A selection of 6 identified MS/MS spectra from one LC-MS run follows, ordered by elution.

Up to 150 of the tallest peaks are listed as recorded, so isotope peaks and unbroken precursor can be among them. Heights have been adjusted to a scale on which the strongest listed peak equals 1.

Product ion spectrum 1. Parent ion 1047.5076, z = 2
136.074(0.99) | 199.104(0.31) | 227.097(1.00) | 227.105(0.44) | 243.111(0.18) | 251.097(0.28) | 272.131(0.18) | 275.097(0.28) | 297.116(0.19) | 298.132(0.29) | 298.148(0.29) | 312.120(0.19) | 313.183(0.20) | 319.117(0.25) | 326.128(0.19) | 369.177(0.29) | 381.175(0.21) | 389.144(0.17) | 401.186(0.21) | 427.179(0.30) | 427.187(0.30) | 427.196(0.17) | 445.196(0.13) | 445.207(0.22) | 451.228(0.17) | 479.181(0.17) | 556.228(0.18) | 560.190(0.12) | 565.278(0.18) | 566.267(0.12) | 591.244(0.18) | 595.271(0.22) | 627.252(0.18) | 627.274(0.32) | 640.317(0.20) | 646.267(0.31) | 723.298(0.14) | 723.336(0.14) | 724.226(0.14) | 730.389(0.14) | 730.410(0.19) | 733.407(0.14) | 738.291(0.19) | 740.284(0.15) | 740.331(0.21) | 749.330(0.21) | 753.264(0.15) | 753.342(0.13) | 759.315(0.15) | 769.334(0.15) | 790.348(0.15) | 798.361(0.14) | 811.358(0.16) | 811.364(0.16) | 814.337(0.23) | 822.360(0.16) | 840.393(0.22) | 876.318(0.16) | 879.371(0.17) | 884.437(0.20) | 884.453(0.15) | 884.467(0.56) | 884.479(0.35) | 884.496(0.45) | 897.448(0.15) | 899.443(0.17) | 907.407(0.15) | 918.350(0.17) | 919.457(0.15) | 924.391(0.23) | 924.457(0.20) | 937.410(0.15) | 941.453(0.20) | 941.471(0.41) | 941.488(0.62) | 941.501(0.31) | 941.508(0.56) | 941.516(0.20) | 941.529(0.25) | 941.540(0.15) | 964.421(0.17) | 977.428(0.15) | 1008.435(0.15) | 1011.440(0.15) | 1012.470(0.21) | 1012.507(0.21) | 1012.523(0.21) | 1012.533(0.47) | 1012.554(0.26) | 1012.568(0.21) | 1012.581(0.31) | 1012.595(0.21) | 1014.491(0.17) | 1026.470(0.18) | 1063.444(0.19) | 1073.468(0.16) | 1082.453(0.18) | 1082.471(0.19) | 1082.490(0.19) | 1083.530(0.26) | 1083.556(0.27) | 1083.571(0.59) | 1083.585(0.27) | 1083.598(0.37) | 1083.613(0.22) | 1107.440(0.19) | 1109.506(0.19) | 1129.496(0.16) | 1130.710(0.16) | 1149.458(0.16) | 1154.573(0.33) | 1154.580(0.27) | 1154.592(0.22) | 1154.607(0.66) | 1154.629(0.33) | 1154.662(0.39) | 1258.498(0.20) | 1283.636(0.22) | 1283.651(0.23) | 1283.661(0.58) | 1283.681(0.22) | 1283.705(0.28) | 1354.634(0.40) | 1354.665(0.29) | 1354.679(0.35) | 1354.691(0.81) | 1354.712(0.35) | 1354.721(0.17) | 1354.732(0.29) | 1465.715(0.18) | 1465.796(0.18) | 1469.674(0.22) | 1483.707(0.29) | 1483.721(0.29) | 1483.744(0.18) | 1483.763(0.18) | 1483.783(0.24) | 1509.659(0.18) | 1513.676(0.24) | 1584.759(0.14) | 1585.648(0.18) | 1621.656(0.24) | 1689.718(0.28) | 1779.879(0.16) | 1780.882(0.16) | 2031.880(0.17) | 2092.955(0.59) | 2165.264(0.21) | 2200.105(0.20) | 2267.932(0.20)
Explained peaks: 730.410 is y6, 884.467 is y8 +PG, 941.488 is y9 +G, 1012.523 is y10 +A, 1083.556 is y11 +A, 1154.592 is y12 +A, 1283.636 is y13 +E, 1354.679 is y14 +A, 1483.721 is y15 +E, 740.331 is b7, 811.358 is b8 +A, 1011.440 is b10 +EA, 1082.471 is b11 +A, 924.457 is y9-NH3, 1465.715 is y15-H2O
Best hit: SPEPEAEAEAAAGPGPCERLL
Chance of being right: 0.90
Runners-up: none

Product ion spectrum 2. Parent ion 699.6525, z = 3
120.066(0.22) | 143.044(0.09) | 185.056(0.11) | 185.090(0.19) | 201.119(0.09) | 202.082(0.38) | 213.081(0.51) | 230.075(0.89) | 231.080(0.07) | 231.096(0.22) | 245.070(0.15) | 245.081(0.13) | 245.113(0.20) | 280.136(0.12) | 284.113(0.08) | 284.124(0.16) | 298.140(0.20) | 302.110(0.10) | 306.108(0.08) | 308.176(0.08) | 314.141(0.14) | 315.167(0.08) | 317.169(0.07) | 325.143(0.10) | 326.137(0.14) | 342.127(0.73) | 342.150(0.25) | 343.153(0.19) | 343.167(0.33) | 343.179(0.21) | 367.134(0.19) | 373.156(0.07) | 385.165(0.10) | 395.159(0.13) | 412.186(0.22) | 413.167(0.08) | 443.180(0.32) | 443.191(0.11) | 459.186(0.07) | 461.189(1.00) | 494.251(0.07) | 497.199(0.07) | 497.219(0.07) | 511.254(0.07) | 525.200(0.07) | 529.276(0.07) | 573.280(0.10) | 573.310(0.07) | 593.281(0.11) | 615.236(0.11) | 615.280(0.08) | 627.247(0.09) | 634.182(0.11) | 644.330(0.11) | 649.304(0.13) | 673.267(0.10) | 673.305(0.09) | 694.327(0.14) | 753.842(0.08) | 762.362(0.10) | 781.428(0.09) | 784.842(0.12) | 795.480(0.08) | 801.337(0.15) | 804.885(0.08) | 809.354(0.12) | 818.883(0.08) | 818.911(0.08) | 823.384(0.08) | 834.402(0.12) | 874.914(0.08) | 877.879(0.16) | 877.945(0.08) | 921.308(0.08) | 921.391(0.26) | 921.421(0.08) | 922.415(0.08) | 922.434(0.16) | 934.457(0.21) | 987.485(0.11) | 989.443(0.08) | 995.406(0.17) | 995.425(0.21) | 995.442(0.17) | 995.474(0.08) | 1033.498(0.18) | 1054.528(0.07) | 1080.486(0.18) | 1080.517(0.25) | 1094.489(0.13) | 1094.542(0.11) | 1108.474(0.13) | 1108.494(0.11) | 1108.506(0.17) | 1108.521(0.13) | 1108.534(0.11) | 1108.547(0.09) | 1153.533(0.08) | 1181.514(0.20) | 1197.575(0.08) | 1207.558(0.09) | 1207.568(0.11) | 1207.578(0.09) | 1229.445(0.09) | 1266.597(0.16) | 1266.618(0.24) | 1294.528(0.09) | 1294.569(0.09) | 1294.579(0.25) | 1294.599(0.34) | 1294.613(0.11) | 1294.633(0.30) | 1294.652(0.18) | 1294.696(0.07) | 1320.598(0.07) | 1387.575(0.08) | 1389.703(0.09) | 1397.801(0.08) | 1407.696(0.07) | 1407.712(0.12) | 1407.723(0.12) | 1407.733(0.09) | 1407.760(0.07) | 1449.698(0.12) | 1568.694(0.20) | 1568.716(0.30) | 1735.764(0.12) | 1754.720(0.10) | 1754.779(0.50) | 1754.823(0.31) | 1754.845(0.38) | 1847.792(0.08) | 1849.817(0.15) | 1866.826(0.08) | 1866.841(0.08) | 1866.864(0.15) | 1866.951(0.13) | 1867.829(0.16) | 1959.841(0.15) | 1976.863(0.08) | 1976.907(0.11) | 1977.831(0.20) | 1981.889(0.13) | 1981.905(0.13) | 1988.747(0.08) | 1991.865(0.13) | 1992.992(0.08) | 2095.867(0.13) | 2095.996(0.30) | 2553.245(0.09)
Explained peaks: 120.066 is y1 +T, 461.189 is y4 +PDE, 1033.498 is y9, 1568.694 is y13, 784.842 is y13 2+, 834.402 is y14 2+ +V, 1754.779 is y15 +S, 877.879 is y15 2+, 1867.829 is y16 +L, 934.457 is y16 2+, 230.075 is b2 +ND, 343.167 is b3 +L, 529.276 is b5 +SV, 762.362 is b13 2+, 818.883 is b14 2+ +I, 1977.831 is b17 +PDE, 989.443 is b17 2+, 231.096 is y2-H2O, 443.180 is y4-H2O, 1849.817 is y16-H2O, 325.143 is b3-H2O, 326.137 is b3-NH3, 412.186 is b4-H2O, 413.167 is b4-NH3, 511.254 is b5-H2O, 753.842 is b13-NH3 2+, 1959.841 is b17-H2O, 202.082 is a2, 315.167 is a3, 308.176 is HGI internal, 342.127 is PDE internal, 231.080 is b2 M+1
Best hit: NDLSVWDYAHQHGIPDET
Chance of being right: 0.90
Runners-up: none

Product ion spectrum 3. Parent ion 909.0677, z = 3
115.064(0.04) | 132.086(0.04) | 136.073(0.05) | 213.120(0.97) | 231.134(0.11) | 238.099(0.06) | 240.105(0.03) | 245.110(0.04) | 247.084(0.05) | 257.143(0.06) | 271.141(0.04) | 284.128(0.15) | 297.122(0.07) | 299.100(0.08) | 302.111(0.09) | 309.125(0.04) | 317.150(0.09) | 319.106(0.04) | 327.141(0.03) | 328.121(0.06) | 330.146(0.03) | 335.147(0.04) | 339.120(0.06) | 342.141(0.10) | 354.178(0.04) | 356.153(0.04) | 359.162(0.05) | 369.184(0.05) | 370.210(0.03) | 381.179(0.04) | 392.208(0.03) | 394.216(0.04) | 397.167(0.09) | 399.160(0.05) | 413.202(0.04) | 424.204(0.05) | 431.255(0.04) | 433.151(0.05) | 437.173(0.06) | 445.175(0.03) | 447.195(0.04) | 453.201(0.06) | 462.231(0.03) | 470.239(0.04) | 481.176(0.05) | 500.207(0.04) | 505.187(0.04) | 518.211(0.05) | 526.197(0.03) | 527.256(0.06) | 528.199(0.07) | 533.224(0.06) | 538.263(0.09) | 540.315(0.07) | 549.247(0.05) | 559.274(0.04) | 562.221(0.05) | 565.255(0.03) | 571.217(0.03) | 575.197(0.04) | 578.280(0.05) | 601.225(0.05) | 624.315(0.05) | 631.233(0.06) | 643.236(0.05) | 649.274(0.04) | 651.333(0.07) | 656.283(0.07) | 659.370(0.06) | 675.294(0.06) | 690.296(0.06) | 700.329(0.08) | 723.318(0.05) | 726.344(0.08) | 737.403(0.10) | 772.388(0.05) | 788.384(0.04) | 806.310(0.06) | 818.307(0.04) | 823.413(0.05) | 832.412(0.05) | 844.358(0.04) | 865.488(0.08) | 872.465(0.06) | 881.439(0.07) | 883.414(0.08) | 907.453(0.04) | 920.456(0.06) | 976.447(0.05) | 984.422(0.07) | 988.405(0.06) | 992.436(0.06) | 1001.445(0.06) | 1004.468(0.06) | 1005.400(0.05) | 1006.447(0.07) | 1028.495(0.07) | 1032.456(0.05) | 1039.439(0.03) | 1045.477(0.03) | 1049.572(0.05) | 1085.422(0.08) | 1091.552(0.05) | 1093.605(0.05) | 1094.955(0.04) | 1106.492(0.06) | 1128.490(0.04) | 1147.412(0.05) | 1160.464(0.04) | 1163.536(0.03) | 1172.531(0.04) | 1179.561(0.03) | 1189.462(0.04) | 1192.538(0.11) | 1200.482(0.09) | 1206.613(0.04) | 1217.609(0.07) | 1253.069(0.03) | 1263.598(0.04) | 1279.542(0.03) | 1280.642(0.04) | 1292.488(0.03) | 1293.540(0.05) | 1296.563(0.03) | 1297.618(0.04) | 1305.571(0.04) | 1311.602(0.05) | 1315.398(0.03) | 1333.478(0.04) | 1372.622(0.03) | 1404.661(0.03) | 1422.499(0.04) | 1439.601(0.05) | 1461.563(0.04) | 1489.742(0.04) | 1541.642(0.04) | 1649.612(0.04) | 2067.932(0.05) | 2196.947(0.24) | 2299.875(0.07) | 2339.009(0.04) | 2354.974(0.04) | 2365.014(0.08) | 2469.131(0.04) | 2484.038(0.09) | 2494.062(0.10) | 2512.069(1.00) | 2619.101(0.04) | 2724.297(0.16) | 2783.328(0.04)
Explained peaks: 213.120 is y2 +PP, 1333.478 is y11, 1200.482 is y20 2+, 538.263 is b5, 737.403 is b7 +AK, 369.184 is b7 2+, 865.488 is b8 +K, 1091.552 is b10 +PE, 1206.613 is b11 +D, 883.414 is b15 2+, 1006.447 is b17 2+ +MD, 1192.538 is b20 2+ +GEW, 1305.571 is b22 2+ +EP, 1085.422 is y18-H2O 2+, 1489.742 is b13-H2O, 1296.563 is b22-H2O 2+, 284.128 is PDA internal, 328.121 is DPD internal, 399.160 is DPDA internal, 433.151 is EMDG internal, 445.175 is EWE internal, 540.315 is PDAKK internal, 624.315 is PDPDAK internal, 643.236 is PEDWD internal
Best hit: IPDPDAKKPEDWDEEMDGEWEPP
Chance of being right: 0.99
Runners-up: none

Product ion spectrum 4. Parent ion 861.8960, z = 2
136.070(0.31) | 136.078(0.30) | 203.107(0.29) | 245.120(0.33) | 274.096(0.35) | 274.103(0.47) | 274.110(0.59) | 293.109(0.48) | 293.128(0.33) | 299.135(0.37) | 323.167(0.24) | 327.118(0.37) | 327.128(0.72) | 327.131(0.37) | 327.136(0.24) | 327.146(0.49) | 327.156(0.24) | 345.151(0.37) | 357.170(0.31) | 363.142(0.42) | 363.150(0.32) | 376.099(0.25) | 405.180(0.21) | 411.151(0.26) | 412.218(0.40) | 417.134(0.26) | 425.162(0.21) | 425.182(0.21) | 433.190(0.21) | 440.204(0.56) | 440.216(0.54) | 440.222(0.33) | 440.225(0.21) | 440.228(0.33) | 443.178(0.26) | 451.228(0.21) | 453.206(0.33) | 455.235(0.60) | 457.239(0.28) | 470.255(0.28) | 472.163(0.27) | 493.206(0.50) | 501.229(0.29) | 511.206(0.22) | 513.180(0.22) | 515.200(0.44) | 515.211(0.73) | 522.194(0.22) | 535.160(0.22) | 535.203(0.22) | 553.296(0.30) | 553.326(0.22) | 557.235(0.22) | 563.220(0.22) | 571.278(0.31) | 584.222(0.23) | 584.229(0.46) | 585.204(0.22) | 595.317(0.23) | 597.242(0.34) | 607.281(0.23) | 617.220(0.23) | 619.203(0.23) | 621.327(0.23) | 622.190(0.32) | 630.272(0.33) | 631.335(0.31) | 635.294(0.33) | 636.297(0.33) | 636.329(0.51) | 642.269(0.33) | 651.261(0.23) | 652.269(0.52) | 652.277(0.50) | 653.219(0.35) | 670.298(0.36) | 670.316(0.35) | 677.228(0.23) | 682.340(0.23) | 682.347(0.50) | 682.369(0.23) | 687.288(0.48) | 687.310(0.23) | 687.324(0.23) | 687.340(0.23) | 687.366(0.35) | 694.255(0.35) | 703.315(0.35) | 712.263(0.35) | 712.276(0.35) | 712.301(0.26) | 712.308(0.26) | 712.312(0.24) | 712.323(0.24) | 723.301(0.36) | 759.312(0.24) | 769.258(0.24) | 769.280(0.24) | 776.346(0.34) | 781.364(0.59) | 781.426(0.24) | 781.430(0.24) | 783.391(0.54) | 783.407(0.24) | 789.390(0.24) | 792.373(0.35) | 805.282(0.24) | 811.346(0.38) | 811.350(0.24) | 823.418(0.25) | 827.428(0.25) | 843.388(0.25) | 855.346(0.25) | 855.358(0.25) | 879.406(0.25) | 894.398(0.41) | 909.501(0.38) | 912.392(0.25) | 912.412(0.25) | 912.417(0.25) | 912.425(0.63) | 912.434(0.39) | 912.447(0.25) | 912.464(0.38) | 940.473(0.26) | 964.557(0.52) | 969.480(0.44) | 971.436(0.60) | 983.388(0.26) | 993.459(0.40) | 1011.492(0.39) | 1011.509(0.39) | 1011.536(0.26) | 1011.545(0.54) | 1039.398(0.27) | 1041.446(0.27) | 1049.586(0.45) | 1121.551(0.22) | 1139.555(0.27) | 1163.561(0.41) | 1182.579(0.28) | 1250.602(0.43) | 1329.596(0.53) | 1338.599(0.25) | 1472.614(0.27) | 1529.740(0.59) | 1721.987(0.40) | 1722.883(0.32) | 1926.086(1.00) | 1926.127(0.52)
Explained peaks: 584.229 is y5, 712.276 is y6 +Q, 811.346 is y7 +V, 443.178 is b4, 557.235 is b5 +N, 670.298 is b6 +I, 783.391 is b7 +L, 912.434 is b8 +E, 1011.492 is b9 +V, 1139.555 is b10 +Q, 293.109 is y2-H2O, 694.255 is y6-H2O, 425.162 is b4-H2O, 652.277 is b6-H2O, 894.398 is b8-H2O, 1121.551 is b10-H2O, 1250.602 is b11-H2O, 1338.599 is b12-NH3, 203.107 is a2, 136.078 is immonium Y
Best hit: ETPDNILEVQESGEY
Chance of being right: 0.90
Runners-up: none

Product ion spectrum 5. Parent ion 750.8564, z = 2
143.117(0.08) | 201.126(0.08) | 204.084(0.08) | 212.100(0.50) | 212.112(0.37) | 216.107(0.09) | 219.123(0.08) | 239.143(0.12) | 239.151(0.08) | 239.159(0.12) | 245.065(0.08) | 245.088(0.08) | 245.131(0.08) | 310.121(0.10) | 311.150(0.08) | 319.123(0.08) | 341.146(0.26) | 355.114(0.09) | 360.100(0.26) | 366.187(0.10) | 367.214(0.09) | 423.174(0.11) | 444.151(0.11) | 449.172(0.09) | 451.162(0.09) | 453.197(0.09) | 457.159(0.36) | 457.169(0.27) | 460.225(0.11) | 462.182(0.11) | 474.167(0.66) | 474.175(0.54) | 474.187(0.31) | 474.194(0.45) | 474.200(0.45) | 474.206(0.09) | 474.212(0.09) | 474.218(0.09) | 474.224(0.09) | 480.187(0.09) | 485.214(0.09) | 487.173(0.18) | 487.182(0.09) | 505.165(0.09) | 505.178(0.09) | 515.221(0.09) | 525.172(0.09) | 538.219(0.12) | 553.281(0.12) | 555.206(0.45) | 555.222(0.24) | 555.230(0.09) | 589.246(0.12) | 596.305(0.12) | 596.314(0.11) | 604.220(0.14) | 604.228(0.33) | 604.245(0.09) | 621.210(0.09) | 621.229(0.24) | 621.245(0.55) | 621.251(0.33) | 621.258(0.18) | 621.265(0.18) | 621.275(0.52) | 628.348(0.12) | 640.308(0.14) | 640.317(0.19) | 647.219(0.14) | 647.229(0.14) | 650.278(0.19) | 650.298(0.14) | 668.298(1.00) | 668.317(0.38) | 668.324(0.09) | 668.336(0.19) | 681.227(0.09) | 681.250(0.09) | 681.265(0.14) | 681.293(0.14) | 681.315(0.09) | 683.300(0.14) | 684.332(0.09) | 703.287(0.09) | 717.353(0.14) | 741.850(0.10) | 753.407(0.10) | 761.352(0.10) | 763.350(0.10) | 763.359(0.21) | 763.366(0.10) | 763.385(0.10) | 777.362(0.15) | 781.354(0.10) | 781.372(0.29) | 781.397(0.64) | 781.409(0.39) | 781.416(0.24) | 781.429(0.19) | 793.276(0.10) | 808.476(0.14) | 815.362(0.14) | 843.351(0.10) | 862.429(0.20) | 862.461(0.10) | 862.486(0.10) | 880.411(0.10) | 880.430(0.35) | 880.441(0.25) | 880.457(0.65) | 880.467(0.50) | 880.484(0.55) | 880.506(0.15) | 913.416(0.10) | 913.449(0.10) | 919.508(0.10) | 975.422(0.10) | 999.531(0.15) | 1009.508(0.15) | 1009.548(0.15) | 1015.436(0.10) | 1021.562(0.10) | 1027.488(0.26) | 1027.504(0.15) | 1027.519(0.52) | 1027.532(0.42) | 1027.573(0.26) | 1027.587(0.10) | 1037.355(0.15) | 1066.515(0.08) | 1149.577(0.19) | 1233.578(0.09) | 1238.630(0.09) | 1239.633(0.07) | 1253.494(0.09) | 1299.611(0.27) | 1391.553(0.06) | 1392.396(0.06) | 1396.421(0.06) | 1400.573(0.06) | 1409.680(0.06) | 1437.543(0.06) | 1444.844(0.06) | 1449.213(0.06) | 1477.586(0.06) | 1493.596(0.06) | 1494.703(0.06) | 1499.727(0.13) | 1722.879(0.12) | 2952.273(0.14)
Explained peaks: 474.187 is y4, 621.251 is y5 +F, 310.121 is b3 +DHG, 555.222 is b6 +STG, 668.298 is b7 +I, 781.372 is b8 +L, 880.457 is b9 +V, 1027.519 is b10 +F, 1238.630 is b12 +PN, 684.332 is b13 2+ +E, 360.100 is y3-NH3, 457.159 is y4-NH3, 604.228 is y5-NH3, 703.287 is y6-NH3, 815.362 is y7-H2O, 480.187 is b5-H2O, 650.298 is b7-H2O, 763.366 is b8-H2O, 862.429 is b9-H2O, 1009.508 is b10-H2O, 640.308 is a7, 999.531 is a10, 741.850 is prec-H2O 2+, 341.146 is PNE internal, 1239.633 is b12 M+1
Best hit: DHGSTGILVFPNED
Chance of being right: 0.99
Runners-up: none

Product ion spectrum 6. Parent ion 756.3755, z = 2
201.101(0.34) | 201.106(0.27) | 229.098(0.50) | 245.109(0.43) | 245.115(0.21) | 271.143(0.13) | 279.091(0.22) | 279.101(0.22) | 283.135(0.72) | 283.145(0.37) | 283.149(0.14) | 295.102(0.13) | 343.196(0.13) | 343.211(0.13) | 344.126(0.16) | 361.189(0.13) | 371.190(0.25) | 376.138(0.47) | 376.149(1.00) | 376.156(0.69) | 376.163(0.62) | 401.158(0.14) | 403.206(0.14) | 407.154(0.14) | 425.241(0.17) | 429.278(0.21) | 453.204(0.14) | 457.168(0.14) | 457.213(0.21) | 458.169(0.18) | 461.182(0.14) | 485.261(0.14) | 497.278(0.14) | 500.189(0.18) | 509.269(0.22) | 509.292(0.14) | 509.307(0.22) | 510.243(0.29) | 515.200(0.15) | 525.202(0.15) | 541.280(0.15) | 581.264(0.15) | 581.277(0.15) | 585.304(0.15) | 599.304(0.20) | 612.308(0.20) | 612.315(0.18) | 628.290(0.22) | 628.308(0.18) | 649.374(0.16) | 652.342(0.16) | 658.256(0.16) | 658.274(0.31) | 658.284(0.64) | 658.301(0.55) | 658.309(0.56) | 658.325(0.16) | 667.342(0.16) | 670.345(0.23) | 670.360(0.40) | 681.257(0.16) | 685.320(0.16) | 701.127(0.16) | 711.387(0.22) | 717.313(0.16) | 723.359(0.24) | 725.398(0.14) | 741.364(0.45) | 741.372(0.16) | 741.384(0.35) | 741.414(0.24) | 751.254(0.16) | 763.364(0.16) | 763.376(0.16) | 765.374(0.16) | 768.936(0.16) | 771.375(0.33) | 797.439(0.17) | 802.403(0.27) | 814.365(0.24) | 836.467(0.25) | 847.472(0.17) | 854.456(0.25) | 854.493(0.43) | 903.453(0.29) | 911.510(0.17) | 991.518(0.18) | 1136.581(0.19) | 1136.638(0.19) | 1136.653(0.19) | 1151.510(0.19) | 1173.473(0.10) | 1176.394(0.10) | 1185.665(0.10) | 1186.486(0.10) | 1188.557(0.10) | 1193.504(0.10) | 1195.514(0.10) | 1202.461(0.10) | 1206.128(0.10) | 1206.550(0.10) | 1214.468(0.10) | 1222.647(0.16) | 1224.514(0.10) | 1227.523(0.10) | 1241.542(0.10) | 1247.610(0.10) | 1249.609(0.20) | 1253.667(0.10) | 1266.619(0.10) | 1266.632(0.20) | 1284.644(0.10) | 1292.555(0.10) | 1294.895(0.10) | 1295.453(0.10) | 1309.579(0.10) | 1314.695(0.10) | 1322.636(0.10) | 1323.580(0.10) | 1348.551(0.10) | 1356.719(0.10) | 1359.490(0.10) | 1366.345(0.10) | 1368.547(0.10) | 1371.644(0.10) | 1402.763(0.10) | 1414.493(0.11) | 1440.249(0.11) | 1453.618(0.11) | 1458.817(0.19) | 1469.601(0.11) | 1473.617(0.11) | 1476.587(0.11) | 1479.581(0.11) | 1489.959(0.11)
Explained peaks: 279.101 is y2 +ME, 376.156 is y3 +P, 658.284 is y6 +PGQ, 771.375 is y7 +L, 599.304 is b6, 670.345 is b7 +A, 741.372 is b8 +A, 854.456 is b9 +L, 1136.581 is b12 +PGQ, 510.243 is b5-H2O, 581.277 is b6-H2O, 652.342 is b7-H2O, 723.359 is b8-H2O, 836.467 is b9-H2O
Best hit: EIGLDAAALPGQPME
Chance of being right: 0.90
Runners-up: none

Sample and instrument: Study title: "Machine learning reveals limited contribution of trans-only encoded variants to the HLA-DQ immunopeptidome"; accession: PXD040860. Source organism: Homo sapiens. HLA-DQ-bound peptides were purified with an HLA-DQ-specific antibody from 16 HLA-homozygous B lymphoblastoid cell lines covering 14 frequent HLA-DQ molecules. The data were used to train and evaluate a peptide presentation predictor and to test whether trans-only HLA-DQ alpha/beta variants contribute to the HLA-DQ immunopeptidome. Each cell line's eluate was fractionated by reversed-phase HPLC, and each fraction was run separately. Recorded for this sample: run type: fraction series; strain: IHW09075; material: HLA-homozygous B lymphoblastoid cells; medium: RPMI with 15% fetal bovine serum and sodium pyruvate; extract: HLA-DQ-bound peptides (SPVL3 antibody affinity eluate); fraction: RP-HPLC fraction 22. Prep note: protease digestion skipped. MS used: TripleTOF 5600.